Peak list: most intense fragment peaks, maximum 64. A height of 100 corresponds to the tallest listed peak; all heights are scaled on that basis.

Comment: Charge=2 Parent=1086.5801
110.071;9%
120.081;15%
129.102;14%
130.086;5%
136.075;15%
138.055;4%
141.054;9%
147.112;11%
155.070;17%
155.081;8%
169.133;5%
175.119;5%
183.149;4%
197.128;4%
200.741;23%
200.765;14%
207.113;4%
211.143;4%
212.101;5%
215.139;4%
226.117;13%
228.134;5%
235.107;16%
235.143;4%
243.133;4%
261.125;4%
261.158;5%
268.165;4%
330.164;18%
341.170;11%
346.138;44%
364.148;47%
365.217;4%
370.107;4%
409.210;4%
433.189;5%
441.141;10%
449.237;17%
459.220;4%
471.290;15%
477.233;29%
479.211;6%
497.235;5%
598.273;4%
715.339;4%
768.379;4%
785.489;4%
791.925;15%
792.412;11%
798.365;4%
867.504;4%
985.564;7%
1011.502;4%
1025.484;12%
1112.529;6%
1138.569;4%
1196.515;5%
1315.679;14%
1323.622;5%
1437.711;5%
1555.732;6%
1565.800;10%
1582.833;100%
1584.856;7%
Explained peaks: 120.08 = imm(F); 129.10 = y1-H2O; 130.09 = y1-NH3; 147.11 = y1; 155.08 = internal-PG; 183.15 = internal-IP-CO; 207.11 = a2; 211.14 = internal-IP; 215.14 = internal-EI-CO; 228.13 = internal-IN; 235.11 = b2; 243.13 = internal-EI; 268.17 = internal-IPG; 330.16 = internal-SEI; 346.14 = b3-H2O; 364.15 = b3; 449.24 = a4; 459.22 = b4-H2O; 477.23 = b4; 497.24 = internal-PGIND; 785.49 = y7; 791.93 = y15 2+; 985.56 = y9; 1315.68 = y12; 1565.80 = y15-NH3; 1582.83 = y15
Match: FSEIIPGINDTAENLLNAIK (strong, 90%)
Calculated monoisotopic mass: 2171.1474 Da
Precursor mass error: -0.8 ppm
Explained intensity: 59%
Species: Apis mellifera
Observed mass: 2171.146 Da
Residues the ladder does not order: F1-S2, P6-I8, N9-T11, A12-E13, N14-I19

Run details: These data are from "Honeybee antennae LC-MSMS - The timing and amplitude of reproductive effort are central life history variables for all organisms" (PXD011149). Organism of origin: Apis mellifera. The proteins had been digested by trypsin. Spectra from Q Exactive.